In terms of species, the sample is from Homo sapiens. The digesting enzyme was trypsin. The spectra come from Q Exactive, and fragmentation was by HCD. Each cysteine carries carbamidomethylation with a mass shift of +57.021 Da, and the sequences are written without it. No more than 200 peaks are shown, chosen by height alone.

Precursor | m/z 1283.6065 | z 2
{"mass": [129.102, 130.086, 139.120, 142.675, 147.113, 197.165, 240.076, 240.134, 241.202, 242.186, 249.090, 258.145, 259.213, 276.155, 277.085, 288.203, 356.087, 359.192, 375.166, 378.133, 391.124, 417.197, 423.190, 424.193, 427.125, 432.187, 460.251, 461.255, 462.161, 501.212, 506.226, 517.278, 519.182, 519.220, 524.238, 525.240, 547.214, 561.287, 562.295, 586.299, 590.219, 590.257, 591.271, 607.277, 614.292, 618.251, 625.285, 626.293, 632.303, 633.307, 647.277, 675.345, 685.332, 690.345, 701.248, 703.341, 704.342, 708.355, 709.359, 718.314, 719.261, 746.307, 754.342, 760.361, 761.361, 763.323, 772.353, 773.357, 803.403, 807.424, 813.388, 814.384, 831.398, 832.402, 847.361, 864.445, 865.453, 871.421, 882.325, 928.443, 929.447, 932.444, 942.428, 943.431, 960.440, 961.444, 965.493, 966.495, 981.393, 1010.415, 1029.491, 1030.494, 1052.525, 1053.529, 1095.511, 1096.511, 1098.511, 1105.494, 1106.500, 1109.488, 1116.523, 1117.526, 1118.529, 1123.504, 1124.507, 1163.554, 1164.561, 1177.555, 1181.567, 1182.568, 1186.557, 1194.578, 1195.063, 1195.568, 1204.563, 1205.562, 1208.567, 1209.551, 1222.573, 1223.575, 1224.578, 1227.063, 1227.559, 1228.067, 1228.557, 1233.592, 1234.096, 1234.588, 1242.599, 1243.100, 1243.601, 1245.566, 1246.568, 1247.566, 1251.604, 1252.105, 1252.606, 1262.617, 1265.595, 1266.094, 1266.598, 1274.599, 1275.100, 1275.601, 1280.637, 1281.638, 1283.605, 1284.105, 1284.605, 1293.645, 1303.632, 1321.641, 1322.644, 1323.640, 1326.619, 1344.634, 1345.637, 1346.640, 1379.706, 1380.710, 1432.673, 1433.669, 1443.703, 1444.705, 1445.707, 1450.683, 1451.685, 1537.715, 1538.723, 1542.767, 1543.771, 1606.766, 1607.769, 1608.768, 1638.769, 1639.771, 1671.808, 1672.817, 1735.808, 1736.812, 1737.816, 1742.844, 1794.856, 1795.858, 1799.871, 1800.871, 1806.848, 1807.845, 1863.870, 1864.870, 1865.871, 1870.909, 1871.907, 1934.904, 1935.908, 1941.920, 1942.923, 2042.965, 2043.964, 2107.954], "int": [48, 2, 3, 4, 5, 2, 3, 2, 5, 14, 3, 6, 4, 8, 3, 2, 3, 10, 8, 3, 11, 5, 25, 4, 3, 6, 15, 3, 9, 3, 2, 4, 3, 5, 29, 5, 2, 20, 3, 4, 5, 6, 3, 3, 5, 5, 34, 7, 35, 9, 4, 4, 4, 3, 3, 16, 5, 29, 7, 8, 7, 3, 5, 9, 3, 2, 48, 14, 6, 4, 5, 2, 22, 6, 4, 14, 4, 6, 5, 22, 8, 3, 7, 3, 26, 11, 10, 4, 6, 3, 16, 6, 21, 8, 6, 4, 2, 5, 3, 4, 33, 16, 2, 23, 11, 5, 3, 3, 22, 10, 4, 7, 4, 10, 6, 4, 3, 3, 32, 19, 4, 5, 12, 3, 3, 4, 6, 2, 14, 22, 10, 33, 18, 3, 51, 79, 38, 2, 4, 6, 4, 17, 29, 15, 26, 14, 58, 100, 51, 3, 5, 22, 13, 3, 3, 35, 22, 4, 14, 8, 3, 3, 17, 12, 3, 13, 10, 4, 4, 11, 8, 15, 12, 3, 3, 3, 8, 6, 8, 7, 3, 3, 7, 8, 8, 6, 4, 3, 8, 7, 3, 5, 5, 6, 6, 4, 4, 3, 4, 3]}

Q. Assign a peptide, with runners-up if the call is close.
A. {"IKW[+31.9898]GDAGAEYVVESTGVFTTM[+15.9949]EK": "90%"}

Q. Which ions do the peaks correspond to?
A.
1284.105  prec++ isotope
1252.105  prec-CH4SO++ isotope
1283.605  prec++
1284.605  prec++ 2nd isotope
1251.604  prec-CH4SO++
129.102  y1-H2O
772.353  y6
1252.606  prec-CH4SO++ 2nd isotope
1344.634  y12
632.303  b5
625.285  y5
1116.523  y10
1245.566  y11
1222.573  b11
1275.100  prec-NH3++
524.238  y4
708.355  y6-CH4SO
960.440  b9
1280.637  y12-CH4SO
423.190  y3
1123.504  b10
928.443  y8
1345.637  y12 isotope
831.398  b8
1181.567  y11-CH4SO
1321.641  b12
1052.525  y10-CH4SO
561.287  y5-CH4SO
1223.575  b11 isotope
1246.568  y11 isotope
1274.599  prec-H2O++
1443.703  y13
1029.491  y9
1117.526  y10 isotope
703.341  b6
1606.766  y14
460.251  b3
1275.601  prec-NH3++ isotope
864.445  y8-CH4SO
1281.638  y12-CH4SO isotope
1379.706  y13-CH4SO
242.186  b2
773.357  y6 isotope
1322.644  b12 isotope
1450.683  b13
1227.559  y11-H2O
1607.769  y14 isotope
1444.705  y13 isotope
1542.767  y14-CH4SO
961.444  b9 isotope
1124.507  b10 isotope
391.124  internal W[+31.9898]GD
1182.568  y11-CH4SO isotope
359.192  y3-CH4SO
965.493  y9-CH4SO
1451.685  b13 isotope
1195.568  y22-CH4SO++ isotope
633.307  b5 isotope
462.161  internal W[+31.9898]GDA
760.361  b7
1380.710  y13-CH4SO isotope
1543.771  y14-CH4SO isotope
929.447  y8 isotope
1735.808  y15
1053.529  y10-CH4SO isotope
276.155  y2
1863.870  y17
1795.858  b17 isotope
1799.871  y17-CH4SO
1671.808  y15-CH4SO
942.428  b9-H2O
1864.870  y17 isotope
1794.856  b17
709.359  y6-CH4SO isotope
1194.578  a11
1736.812  y15 isotope
626.293  y5 isotope
258.145  y2-H2O
871.421  y7
1934.904  y18
1030.494  y9 isotope
1204.563  b11-H2O
832.402  b8 isotope
1672.817  y15-CH4SO isotope
1935.908  y18 isotope
1800.871  y17-CH4SO isotope
1095.511  a10
803.403  a8
147.113  y1
1105.494  b10-H2O
704.342  b6 isotope
1227.063  y22++
614.292  b5-H2O
525.240  y4 isotope
813.388  b8-H2O
1870.909  y18-CH4SO
417.197  internal VEST
519.220  internal KW[+31.9898]GD
1303.632  b12-H2O
1871.907  y18-CH4SO isotope
754.342  y6-H2O
807.424  y7-CH4SO
1942.923  b18 isotope
865.453  y8-CH4SO isotope
1195.063  y22-CH4SO++
1346.640  y12 2nd isotope
1205.562  b11-H2O isotope
517.278  b4
685.332  b6-H2O
1537.715  b14
1224.578  b11 2nd isotope
675.345  a6
1096.511  a10 isotope
2043.964  b19 isotope
1806.848  y16
1538.723  b14 isotope
966.495  y9-CH4SO isotope
1941.920  b18
424.193  y3 isotope
2042.965  b19
932.444  y17++
1807.845  y16 isotope
1638.769  b15
277.085  internal M[+15.9949]E
562.295  y5-CH4SO isotope
1247.566  y11 2nd isotope
1293.645  a12
761.361  b7 isotope
1445.707  y13 2nd isotope
1326.619  y12-H2O
1608.768  y14 2nd isotope
1742.844  y16-CH4SO
943.431  b9-H2O isotope
1432.673  b13-H2O
1106.500  b10-H2O isotope
249.090  internal TM[+15.9949]
607.277  y5-H2O
1228.557  y11-H2O isotope
1433.669  b13-H2O isotope
1639.771  b15 isotope
461.255  b3 isotope
1737.816  y15 2nd isotope
1865.871  y17 2nd isotope
1323.640  b12 2nd isotope
378.133  internal TM[+15.9949]E
1098.511  y10-H2O
130.086  y1-NH3
506.226  y4-H2O
814.384  b8-H2O isotope
1118.529  y10 2nd isotope

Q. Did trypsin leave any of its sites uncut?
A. The chain stayed uncut after K2, which makes 1.

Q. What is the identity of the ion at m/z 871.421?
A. Ion y7 is the peak at m/z 871.421: the last 7 residues (VFTTMEK), charge 1+.

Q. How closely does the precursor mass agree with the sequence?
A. Calculated m/z 1283.6045 implies an error of +1.5 ppm.